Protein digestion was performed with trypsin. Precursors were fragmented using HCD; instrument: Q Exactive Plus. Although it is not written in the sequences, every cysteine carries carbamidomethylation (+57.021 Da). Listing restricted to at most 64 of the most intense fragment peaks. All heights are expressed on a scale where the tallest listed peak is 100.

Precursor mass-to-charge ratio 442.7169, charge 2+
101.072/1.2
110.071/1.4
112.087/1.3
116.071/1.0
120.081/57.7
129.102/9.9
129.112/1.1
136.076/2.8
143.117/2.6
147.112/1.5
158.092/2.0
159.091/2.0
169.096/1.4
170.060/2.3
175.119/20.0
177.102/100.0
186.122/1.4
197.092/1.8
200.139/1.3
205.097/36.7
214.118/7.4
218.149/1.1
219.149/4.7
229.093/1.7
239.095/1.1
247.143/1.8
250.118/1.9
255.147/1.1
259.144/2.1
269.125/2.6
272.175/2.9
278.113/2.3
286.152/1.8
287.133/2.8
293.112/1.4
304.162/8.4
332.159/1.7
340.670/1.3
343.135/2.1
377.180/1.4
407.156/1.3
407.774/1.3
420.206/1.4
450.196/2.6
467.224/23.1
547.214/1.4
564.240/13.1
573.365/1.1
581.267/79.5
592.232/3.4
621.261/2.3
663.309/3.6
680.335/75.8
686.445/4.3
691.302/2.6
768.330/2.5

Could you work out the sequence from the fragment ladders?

Precursor m/z 442.7169, charge 2+, neutral mass 883.419 Da.

y ladder, read from the C-terminal end, beginning with water plus a proton (19.018):
y1 175.119: +156.101 = R
y3 467.224: +292.105 = a gap, perhaps E + Y
y5 680.335: +213.111 = a gap, perhaps G + R, or N + V
What remains between the final y ion and the whole peptide (MH+)? 204.09 = a gap, perhaps F + G

b ladder, starting at 1.007 for a proton, read from the N-terminus:
b2 205.097: +204.090 = a gap, perhaps F + G
b3 304.162: +99.065 = V
b5 581.267: +277.105 = a gap, perhaps N + Y
Last b -> MH+ - H2O (whole peptide): 285.15 = a gap, perhaps E + R, or V + W

Joining the ladders at b 304.162 and y 467.224: 114.05 = N
Joining the ladders at b 581.267 and y 467.224: 163.06 = Y
Joining the ladders at b 581.267 and y 175.119: 129.05 = E

Partial sequence: <204.090>VNYER.

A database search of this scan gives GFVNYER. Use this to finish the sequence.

The gap of 204.090 is GF, calculated 204.090.
The whole peptide comes to 883.419 Da, against 883.419 measured.

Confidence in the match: secure, 99%
Assigned peaks:
175.119	y1
467.224	y3
680.335	y5
340.670	y5++
205.097	b2
304.162	b3
581.267	b5
158.092	y1-NH3
287.133	y2-NH3
450.196	y3-NH3
663.309	y5-NH3
332.159	y5-NH3++
286.152	b3-H2O
564.240	b5-NH3
177.102	a2
186.122	int(VN-CO)
214.118	int(VN)
219.149	int(FV-CO)
247.143	int(FV)
250.118	int(NY-CO)
278.113	int(NY)
293.112	int(YE)
377.180	int(VNY)
407.156	int(NYE)
112.087	immonium R-NH3
120.081	immonium F
129.112	immonium R
136.076	immonium Y